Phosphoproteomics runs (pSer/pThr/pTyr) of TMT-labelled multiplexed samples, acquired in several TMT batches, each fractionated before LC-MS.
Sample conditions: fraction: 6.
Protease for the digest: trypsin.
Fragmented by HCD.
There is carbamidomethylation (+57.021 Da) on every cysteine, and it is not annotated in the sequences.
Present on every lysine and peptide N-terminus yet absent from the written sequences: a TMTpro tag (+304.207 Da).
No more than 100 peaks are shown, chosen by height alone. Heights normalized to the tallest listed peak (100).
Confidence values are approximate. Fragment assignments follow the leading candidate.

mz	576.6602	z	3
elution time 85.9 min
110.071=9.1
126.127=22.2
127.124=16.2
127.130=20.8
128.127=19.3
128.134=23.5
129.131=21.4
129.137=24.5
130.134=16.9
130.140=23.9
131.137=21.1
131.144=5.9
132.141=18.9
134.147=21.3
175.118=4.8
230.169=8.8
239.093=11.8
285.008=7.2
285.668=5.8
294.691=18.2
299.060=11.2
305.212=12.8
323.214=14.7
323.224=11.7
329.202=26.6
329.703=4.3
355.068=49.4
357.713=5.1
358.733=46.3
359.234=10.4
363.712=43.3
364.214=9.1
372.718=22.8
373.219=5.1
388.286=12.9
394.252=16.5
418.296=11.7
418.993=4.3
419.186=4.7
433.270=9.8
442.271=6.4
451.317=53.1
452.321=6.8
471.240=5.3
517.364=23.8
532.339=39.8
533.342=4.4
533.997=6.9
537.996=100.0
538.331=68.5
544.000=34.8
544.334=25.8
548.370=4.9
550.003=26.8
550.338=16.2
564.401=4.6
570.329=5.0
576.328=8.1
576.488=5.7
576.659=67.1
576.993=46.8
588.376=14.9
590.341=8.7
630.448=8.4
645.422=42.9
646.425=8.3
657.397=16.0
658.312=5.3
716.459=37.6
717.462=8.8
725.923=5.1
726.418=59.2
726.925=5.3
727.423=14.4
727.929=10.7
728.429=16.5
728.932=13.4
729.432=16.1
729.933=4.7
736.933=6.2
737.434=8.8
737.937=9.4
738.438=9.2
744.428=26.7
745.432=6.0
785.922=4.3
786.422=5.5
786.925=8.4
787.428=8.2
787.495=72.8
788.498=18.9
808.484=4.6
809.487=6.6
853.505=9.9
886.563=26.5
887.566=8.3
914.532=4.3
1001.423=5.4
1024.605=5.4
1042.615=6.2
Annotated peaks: 110.071 -> H immonium | 126.127 -> tag reporter | 127.124 -> tag reporter | 127.130 -> tag reporter | 128.127 -> tag reporter | 128.134 -> tag reporter | 129.131 -> tag reporter | 129.137 -> tag reporter | 130.134 -> tag reporter | 130.140 -> tag reporter | 131.137 -> tag reporter | 131.144 -> tag reporter | 132.141 -> tag reporter | 134.147 -> tag reporter | 294.691 -> y2^2+ | 305.212 -> cleaved tag | 329.202 -> y3-H3PO4^2+ | 329.703 -> y3-H3PO4^2+ 13C | 372.718 -> y4-H3PO4^2+ | 373.219 -> y4-H3PO4^2+ 13C | 433.270 -> b2 | 451.317 -> y1 | 452.321 -> y1 13C | 471.240 -> y5^2+ | 532.339 -> b3 | 533.342 -> b3 13C | 544.000 -> precursor-H3PO4^3+ | 544.334 -> precursor-H3PO4^3+ 13C | 576.659 -> precursor^3+ | 576.993 -> precursor^3+ 13C | 588.376 -> y2 | 590.341 -> b10-H3PO4^2+ | 645.422 -> b4 | 646.425 -> b4 13C | 657.397 -> y3-H3PO4 | 716.459 -> b5 | 717.462 -> b5 13C | 744.428 -> y4-H3PO4 | 745.432 -> y4-H3PO4 13C | 787.495 -> b6 | 788.498 -> b6 13C | 886.563 -> b7 | 887.566 -> b7 13C | 914.532 -> y6-H3PO4 | 1042.615 -> b9-H3PO4
Matches: {"GAVLAAVSS[+79.9663]HK": "99%"}
PTMs: phosphorylation on S9
Chemical formula: C61[13C]14H129N16[15N]4O23P
Mass error: -2.3 ppm
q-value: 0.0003
Neutral mass: 1726.959 Da
Order not shown by the fragments: G1-A2, S8-S9